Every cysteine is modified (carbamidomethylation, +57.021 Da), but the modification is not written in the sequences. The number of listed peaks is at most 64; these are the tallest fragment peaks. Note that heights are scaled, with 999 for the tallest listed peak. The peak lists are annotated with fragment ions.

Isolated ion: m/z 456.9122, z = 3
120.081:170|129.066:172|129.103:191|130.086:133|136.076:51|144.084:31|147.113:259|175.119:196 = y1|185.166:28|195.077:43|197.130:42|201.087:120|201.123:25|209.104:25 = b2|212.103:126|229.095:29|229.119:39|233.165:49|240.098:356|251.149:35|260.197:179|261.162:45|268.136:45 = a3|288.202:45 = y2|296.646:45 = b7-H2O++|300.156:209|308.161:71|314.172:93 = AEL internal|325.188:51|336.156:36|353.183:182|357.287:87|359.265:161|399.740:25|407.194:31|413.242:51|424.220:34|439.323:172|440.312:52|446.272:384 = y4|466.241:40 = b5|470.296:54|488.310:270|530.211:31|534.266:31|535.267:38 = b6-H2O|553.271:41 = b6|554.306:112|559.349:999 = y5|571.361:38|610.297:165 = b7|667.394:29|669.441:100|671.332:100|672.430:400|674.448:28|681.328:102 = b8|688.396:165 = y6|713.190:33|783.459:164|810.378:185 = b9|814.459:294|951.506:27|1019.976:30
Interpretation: HASVASGAELSALR
Confidence: 99%
Precursor mass error: -0.7 ppm; Share of listed intensity explained: 34%; Bond coverage: 9 of 13; From protein: Phosphofurin acidic cluster sorting protein 1 isoform X1 (LOC113492489, A0A7E5VBU3); Species: Trichoplusia ni; Precursor neutral mass: 1367.715 Da; Residues whose order the peaks leave open: H1-A2, S3-A5, S11-A12

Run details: Organisms in this study: Spodoptera frugiperda and Trichoplusia ni. Experimental condition: strain: High Five; material: cells; extract: tryptic peptides, high pH reversed-phase prefractionated; method: MaxQuant Andromeda peak list, HCD FTMS. The enzyme used for digestion was trypsin. Charge deconvolution was applied to those fragments whose charge was readable.